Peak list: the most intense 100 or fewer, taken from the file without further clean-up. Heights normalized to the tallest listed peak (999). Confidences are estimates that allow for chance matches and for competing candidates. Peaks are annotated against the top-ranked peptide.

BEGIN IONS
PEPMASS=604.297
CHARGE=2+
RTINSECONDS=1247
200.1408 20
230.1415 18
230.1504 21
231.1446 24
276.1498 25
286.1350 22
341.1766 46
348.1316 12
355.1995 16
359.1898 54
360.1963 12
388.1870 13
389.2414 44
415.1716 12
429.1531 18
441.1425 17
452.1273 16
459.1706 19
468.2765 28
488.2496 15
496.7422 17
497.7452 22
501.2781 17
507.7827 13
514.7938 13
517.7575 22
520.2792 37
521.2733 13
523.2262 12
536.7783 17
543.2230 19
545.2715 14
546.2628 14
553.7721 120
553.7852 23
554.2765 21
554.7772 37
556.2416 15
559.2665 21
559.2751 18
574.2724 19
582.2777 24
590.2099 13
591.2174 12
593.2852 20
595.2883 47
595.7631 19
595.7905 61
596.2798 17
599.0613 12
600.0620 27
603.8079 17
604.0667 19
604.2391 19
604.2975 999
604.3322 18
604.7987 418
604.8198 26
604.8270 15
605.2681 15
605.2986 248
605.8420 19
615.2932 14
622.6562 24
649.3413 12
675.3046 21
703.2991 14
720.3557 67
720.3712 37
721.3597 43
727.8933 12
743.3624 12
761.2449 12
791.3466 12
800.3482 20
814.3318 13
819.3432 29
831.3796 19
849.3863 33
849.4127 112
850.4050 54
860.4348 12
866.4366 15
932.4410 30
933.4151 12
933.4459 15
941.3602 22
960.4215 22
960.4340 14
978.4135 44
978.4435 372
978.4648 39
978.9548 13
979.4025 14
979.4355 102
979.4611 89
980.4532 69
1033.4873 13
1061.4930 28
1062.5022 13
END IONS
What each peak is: y3 = 389.24; y4 = 520.28; y6 = 720.36; y7 = 849.41; y8 = 978.44; y9^2 = 553.77; b2 = 230.15; b3 = 359.19; b5 = 559.28; b7 = 819.34; b8 = 932.44; b9 = 1061.49; y7-H2O = 831.38; y8-H2O = 960.43; y9-NH3^2 = 545.27; b3-H2O = 341.18; a9 = 1033.49; precursor-H2O^2 = 595.29; precursor-NH3^2 = 595.79; precursor^2 = 604.30; internal EEAE = 459.17; b3 isotope = 360.20; y9^2 isotope = 554.28; precursor^2 isotope = 604.80; y6 isotope = 721.36; b8 isotope = 933.45; b9 isotope = 1062.50
Putative peptide: TKEEAEMLEK
P(correct): 0.99
Intensity explained: 59%; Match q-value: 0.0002; Protein match: Tetratricopeptide repeat protein (NEF87_004034, A0ABY6HYW2); Neutral mass: 1206.579 Da

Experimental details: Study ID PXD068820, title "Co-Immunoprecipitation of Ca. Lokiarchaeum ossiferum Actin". Organism of origin: Candidatus Lokiarchaeum ossiferum. Experimental condition: material: formaldehyde-crosslinked cell lysate; treatment: anti-Lokiactin antibody pull-down; extract: immunoprecipitation, on-bead digest. Digestion enzyme: trypsin. The mass spectrometer used for acquisition was timsTOF HT.